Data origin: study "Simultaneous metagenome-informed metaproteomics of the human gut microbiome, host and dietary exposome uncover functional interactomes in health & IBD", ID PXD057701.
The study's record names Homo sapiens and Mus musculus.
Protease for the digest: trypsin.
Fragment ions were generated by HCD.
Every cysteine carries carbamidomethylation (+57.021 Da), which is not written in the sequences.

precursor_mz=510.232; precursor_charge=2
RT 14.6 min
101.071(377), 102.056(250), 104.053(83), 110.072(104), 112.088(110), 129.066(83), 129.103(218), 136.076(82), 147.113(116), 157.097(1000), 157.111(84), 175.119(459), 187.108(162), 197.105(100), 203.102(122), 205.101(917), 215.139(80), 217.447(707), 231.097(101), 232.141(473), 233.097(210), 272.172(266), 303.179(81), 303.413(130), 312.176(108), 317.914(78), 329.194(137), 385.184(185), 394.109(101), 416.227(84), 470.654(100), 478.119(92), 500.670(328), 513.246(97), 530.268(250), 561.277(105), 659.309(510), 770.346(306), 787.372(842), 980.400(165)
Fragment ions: 175.12 y(1) +R | 272.17 y(2) +P | 329.19 y(3) +G | 416.23 y(4) +S | 530.27 y(5) +N | 659.31 y(6) +E | 787.37 y(7) +Q | 233.10 b(2) +TM | 157.11 y(1)-H2O | 513.25 y(5)-NH3 | 770.35 y(7)-NH3 | 385.18 y(7)-H2O++ | 205.10 a(2) | 101.07 imm Q | 102.06 imm E | 104.05 imm M | 112.09 imm R-NH3
Sequence: TMQENSGPR 99%
Matched intensity: 53%
Bond coverage: 7 of 8
Order not shown by the fragments: T1-M2